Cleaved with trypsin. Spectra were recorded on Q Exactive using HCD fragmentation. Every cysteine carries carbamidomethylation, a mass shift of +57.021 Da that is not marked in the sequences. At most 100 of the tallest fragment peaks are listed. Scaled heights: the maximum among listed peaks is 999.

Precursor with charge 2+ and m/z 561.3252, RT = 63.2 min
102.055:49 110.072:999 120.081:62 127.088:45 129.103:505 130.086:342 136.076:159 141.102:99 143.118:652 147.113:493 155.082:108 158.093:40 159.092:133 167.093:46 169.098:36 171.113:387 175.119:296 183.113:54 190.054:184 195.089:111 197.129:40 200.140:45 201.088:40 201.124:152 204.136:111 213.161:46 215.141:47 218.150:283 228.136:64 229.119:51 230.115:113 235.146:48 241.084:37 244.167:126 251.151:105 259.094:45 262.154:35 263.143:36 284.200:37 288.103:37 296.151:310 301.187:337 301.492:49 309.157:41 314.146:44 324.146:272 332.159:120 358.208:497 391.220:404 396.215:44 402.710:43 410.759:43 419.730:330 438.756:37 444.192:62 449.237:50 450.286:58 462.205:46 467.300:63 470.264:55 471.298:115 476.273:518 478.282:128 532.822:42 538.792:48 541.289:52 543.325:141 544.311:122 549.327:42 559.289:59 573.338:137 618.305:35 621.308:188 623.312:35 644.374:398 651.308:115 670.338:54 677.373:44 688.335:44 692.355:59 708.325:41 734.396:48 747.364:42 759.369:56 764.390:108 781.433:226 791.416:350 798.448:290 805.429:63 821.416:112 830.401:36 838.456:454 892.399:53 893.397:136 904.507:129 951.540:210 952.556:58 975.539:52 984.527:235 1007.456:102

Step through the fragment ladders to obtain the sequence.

The precursor at m/z 561.3252, charge 2+, has a neutral mass of 1120.636 Da.

The y series goes from the C-terminus, and its starting value is water plus a proton (19.018):
y1 147.113: +128.095 = K
y2 218.150: +71.037 = A
y 573.338: +355.188 = a gap that this step does not resolve
y 644.374: +71.036 = A
y 781.433: +137.059 = H
y 838.456: +57.023 = G
y 951.540: +113.084 = L/I
Last y -> MH+ (whole peptide): 170.10 = perhaps A + V, or G + L/I (order unknown)

Reading from the N-terminal end, the b series starts at a proton (1.007):
b2 171.113: +170.106 = perhaps A + V, or G + L/I (order unknown)
b3 284.200: +113.087 = L/I
b5 478.282: +194.082 = perhaps G + H (order unknown)
b7 677.373: +199.091 = perhaps A + Q (order unknown)
b8 791.416: +114.043 = N
b9 904.507: +113.091 = L/I
b10 975.539: +71.032 = A
Gap from the last b ion to MH+ - H2O: 128.09 = K

Across the two ladders, b 677.373 to the complement of y 573.338: 128.06 = Q

The steps fix {170.106}LGHAQNLAK, where a mass stands for residues that they leave open. L stands for leucine or isoleucine, which have the same mass.

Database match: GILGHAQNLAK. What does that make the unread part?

Gap 170.106 -> GI (170.106)
Peptide mass: 1120.635 Da (calculated).

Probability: 99%
Fragment matches: 110.072 immonium H, 143.118 a(2), 476.273 y(9)++, 129.103 y(1)-H2O, 147.113 y(1), 838.456 y(8), 391.220 y(7)++, 644.374 y(6), 171.113 b(2), 791.416 b(8), 130.086 y(1)-NH3, 419.730 y(8)++, 218.150 y(2), 781.433 y(7), 951.540 y(9), 201.124 y(2)-NH3, 573.338 y(5), 904.507 b(9), 478.282 b(5), 195.089 internal GH, 228.136 internal NL, 450.286 a(5), 975.539 b(10), 167.093 internal GH-CO, 200.140 y(2)-H2O, 677.373 b(7), 396.215 b(8)++, 314.146 internal AQN, 284.200 b(3)